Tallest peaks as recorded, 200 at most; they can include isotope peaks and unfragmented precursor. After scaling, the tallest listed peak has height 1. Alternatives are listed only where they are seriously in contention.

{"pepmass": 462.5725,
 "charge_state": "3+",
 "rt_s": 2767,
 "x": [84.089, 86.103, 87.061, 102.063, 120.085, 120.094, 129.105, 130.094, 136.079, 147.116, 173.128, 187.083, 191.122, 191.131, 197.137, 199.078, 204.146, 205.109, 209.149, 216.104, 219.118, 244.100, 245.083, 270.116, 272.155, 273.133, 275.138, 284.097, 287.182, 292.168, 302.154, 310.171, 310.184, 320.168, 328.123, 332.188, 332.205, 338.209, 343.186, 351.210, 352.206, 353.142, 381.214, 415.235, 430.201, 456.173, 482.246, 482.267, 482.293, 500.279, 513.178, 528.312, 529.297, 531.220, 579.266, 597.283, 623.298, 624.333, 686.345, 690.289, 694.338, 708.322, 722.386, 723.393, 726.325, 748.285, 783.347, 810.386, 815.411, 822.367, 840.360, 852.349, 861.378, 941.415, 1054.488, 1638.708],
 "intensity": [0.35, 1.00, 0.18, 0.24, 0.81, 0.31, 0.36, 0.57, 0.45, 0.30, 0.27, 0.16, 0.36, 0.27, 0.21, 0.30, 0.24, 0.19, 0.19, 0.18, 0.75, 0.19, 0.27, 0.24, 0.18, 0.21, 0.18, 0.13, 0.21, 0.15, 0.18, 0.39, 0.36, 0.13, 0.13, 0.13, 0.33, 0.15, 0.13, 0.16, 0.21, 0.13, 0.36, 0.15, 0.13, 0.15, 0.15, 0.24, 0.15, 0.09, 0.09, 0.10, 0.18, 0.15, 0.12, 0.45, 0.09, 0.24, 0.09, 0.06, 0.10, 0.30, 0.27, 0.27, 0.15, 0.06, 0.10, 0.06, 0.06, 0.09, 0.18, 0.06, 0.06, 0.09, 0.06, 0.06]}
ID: FAILTGGEDTAYK (0.99)
Elemental formula: C63H96N14O21 | Theoretical neutral mass: 1384.6874 Da | Matched intensity: 33% | Bond coverage: 11 of 12 | Residues whose order the peaks leave open: F1-A2
Peaks accounted for:
120.085 a1
219.118 b2
597.283 y5
310.171 y2
191.122 a2
381.214 y3
332.205 b3
147.116 y1
708.322 y6-H2O
482.267 y4
272.155 internal LTG
840.360 y8
292.168 y2-H2O
726.325 y6
579.266 y5-H2O
528.312 b5-H2O
783.347 y7
822.367 y8-H2O
941.415 y9
1054.488 y10

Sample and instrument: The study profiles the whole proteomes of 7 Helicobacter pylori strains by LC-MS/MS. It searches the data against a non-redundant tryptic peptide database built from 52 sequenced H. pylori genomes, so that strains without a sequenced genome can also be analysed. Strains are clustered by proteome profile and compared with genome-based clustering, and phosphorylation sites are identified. Sample details: organism: Helicobacter pylori. The digestion used trypsin.